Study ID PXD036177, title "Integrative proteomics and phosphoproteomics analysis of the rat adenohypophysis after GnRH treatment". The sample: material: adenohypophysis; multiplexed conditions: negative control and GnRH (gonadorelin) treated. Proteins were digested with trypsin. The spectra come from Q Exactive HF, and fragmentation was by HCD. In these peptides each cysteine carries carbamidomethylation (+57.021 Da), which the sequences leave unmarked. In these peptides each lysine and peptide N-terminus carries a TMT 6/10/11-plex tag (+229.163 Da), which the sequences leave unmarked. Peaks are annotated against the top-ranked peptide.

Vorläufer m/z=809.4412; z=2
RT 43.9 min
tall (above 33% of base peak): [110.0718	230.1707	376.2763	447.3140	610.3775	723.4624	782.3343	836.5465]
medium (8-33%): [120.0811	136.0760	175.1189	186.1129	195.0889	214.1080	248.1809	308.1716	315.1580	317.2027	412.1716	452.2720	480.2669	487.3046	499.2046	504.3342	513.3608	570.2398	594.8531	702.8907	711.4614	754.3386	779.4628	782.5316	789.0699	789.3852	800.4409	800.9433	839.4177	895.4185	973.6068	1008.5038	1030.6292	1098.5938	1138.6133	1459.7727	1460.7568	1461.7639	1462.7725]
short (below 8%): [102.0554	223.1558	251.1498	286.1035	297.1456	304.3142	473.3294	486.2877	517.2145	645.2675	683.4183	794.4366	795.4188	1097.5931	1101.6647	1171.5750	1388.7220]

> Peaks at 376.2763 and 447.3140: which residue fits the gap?
The distance between the peaks is 71.0377, which fits the residue mass of alanine (A), 71.0371.

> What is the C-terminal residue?
Residue: lysine (K).

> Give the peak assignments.
y1 = 376.2763 | y2 = 447.3140 | y3 = 504.3342 | y5 = 779.4628 | y8 = 1138.6133 | b1 = 317.2027 | b2 = 480.2669 | b5 = 839.4177 | b8 = 1171.5750 | y3-NH3 = 487.3046 | a2 = 452.2720 | precursor-H2O++ = 800.4409 | imm. F = 120.0811 | imm. Y = 136.0760 | whole tag = 230.1707 | precursor-H2O++ M+1 = 800.9433

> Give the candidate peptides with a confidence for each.
SYPFDFQGAK
How sure: 99%